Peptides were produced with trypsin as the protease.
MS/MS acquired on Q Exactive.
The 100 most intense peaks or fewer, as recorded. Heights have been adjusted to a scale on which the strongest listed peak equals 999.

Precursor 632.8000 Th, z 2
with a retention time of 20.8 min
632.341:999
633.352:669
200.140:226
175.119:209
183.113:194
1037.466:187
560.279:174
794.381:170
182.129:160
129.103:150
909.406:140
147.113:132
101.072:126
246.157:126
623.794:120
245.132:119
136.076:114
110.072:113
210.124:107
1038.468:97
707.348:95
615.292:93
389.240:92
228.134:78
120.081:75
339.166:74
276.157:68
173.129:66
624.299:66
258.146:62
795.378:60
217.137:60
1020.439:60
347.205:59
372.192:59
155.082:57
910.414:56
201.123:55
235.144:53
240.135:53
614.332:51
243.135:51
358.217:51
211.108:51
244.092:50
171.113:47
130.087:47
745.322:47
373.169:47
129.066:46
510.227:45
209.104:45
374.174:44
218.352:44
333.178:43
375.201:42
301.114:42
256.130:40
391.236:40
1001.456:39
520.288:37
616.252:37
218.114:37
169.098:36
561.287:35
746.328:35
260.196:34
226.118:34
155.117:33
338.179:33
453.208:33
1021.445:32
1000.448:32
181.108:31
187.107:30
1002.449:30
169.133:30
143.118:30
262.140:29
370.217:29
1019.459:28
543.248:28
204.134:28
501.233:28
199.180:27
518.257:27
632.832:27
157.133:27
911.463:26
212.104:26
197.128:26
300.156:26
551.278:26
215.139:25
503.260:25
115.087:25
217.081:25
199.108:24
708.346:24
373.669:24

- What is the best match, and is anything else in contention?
  QVQDSFGQEAR
Chance of being right: 99%

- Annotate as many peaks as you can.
  101.072 a1
120.081 imm. F
175.119 y1
200.140 a2
210.124 b2-H2O
211.108 b2-NH3
228.134 b2
246.157 y2
338.179 b3-H2O
339.166 b3-NH3
375.201 y3
453.208 b4-H2O
503.260 y4
510.227 y9-H2O^2
543.248 y5-NH3
560.279 y5
561.287 y5 iso1
623.794 p-H2O^2
624.299 p-H2O^2 iso1
707.348 y6
708.346 y6 iso1
745.322 b7-NH3
746.328 b7-NH3 iso1
794.381 y7
795.378 y7 iso1
909.406 y8
910.414 y8 iso1
1020.439 y9-NH3
1021.445 y9-NH3 iso1
1037.466 y9
1038.468 y9 iso1